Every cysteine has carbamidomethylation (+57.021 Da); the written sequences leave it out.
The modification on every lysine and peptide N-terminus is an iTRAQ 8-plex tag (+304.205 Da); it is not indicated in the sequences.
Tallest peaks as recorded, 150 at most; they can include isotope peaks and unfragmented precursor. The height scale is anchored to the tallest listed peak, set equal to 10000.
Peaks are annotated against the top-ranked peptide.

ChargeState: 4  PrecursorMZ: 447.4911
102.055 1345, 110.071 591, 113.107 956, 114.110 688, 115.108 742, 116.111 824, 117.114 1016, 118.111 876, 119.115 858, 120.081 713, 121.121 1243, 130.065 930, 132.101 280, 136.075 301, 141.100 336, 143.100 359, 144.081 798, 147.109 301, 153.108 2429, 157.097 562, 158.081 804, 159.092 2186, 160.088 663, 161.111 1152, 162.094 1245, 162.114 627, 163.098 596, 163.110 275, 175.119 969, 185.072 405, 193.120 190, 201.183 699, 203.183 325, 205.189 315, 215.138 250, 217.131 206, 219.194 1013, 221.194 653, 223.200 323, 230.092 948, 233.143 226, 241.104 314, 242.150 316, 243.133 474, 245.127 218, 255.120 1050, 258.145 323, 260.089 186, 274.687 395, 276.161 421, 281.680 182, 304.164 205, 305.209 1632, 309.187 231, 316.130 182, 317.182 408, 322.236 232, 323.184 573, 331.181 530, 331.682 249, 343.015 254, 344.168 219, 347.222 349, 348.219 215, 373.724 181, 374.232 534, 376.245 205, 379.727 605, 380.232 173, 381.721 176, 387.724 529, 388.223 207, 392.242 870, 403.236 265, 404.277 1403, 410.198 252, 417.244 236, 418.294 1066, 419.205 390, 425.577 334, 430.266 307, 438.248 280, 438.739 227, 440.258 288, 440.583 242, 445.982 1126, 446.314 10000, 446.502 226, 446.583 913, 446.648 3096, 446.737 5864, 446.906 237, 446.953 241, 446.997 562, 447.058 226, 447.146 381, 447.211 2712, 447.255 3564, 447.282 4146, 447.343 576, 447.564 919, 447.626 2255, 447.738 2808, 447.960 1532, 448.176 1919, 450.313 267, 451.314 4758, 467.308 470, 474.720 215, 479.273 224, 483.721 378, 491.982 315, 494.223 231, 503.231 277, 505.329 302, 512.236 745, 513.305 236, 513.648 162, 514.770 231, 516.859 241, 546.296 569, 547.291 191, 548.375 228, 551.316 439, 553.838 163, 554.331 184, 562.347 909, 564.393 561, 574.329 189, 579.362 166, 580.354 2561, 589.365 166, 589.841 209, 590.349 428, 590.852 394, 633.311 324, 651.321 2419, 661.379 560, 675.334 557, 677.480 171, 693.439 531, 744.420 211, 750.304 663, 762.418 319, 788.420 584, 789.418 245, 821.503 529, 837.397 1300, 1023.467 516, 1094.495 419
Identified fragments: y1 at 451.314 | y2 at 580.354 | y3 at 693.439 | y3(2+) at 347.222 | y5 at 821.503 | b1 at 392.242 | b2 at 479.273 | b4 at 651.321 | b5 at 837.397 | b7 at 1023.467 | b8 at 1094.495 | y2-18 at 562.347 | y2-18(2+) at 281.680 | y4-17(2+) at 374.232 | b4-18 at 633.311 | internal GAL at 242.150 | E immonium at 102.055 | W immonium at 159.092 | tag ion at 305.209 | reporter ion at 113.107 | reporter ion at 114.110 | reporter ion at 115.108 | reporter ion at 116.111 | reporter ion at 117.114 | reporter ion at 118.111 | reporter ion at 119.115 | reporter ion at 121.121
Peptide call: SSGDWEGALEK
How sure: 99%
Theoretical neutral mass: 1785.9359 Da
Error: -0.3 ppm
Backbone bonds with an ion: 9 of 10
Protein's organism: Phaeodactylum tricornutum
Measured neutral mass: 1785.935 Da
Residues whose order the peaks leave open: G3-D4

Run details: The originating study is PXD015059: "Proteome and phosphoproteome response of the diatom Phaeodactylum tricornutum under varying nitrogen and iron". This sample is of Phaeodactylum tricornutum origin. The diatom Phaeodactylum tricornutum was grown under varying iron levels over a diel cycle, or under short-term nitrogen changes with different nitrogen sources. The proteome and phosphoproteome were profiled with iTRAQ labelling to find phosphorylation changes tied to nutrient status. Recorded for this sample: material: cells. The digesting enzyme was trypsin. The peptides were measured on LTQ Orbitrap Velos.